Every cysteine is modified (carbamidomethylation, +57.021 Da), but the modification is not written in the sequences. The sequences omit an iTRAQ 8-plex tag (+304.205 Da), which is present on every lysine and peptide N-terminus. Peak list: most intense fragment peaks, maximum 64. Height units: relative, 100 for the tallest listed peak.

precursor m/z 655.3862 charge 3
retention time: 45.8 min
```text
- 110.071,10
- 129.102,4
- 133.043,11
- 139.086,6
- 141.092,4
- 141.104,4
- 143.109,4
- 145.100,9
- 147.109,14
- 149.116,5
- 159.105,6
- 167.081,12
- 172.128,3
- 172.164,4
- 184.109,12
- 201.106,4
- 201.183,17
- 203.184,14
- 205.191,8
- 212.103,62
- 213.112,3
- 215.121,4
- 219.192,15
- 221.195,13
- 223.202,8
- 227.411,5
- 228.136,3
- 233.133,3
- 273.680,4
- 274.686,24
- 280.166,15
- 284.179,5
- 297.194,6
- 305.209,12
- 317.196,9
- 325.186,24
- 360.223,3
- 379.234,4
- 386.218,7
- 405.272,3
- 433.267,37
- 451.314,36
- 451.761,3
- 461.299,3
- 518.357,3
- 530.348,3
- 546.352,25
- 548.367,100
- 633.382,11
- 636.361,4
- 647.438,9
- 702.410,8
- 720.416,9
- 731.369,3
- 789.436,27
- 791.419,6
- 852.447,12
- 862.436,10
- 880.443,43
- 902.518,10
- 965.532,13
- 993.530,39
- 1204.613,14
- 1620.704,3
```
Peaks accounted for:
ion	m/z
y1	451.31
y2	548.37
y2^2+	274.69
y3	647.44
b1	433.27
b2	546.35
b3	633.38
b4	720.42
b5	880.44
b6	993.53
b8	1204.61
b4-H2O	702.41
b5-H2O	862.44
a1	405.27
a2	518.36
a5	852.45
a6	965.53
internal PN	212.10
internal LPN	325.19
immonium C(cam)	133.04
whole tag	305.21
Candidate: QLSSCLPNIVPK
Estimated confidence: secure
Lower-ranked matches: none
Chemical formula: C73[13C]14H150N22[15N]2O24S | Error: -0.9 ppm | Bonds covered: 10 of 11 | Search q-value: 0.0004 | Precursor neutral mass: 1963.137 Da | Order not fixed by the main ion series: P7-N8

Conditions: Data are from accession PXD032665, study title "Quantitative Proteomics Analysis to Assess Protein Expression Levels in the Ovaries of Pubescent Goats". Derived from Capra hircus. Sample conditions: strain: Anhui white goat; material: ovary; itraq mix: prepubertal and pubertal ovaries. The digestion used trypsin. Run on Q Exactive HF.